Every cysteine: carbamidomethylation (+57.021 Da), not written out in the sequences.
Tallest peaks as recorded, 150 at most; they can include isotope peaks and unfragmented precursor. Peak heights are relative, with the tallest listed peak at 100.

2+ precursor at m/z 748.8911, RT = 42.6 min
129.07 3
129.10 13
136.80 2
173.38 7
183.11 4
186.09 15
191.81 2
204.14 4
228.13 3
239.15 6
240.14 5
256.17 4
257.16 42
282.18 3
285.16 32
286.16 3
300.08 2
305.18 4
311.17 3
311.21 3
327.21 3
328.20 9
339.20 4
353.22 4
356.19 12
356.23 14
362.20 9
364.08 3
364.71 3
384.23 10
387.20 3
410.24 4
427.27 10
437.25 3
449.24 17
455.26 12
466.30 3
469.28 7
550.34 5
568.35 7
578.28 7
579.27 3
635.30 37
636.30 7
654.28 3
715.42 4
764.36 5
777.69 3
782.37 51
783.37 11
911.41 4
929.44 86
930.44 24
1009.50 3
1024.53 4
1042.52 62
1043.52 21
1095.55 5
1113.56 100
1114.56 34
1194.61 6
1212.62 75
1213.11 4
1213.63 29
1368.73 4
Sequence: GAGVVALFFGESGTGK
Est. probability: 0.99
Theoretical neutral mass: 1495.7671 Da | Precursor mass error: +0.4 ppm | Share of listed intensity explained: 87% | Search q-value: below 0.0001 | Protein match: ATP-dependent zinc metalloprotease FtsH (ftsH2, A0A0D8FQF6) | Organism: Ferrimicrobium acidiphilum | Observed mass: 1495.768 Da | Residues whose order the peaks leave open: G1-A2, G15-K16
Annotated peaks: 129.07 -> b2 | 129.10 -> y1-18 | 186.09 -> b3 | 204.14 -> y2 | 228.13 -> internal AGV | 256.17 -> internal GVV | 257.16 -> a4 | 285.16 -> b4 | 286.16 -> b4 isotope | 305.18 -> y3 | 327.21 -> internal AGVV | 356.23 -> a5 | 362.20 -> y4 | 384.23 -> b5 | 427.27 -> a6 | 437.25 -> b6-18 | 449.24 -> y5 | 455.26 -> b6 | 550.34 -> b7-18 | 568.35 -> b7 | 578.28 -> y6 | 635.30 -> y7 | 636.30 -> y7 isotope | 715.42 -> b8 | 764.36 -> y8-18 | 782.37 -> y8 | 783.37 -> y8 isotope | 929.44 -> y9 | 930.44 -> y9 isotope | 1042.52 -> y10 | 1043.52 -> y10 isotope | 1095.55 -> y11-18 | 1113.56 -> y11 | 1114.56 -> y11 isotope | 1212.62 -> y12 | 1213.63 -> y12 isotope | 1368.73 -> y14

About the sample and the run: Species of origin: Ferrimicrobium acidiphilum DSM 19497. Enzyme: trypsin. Measured on Orbitrap Fusion (HCD).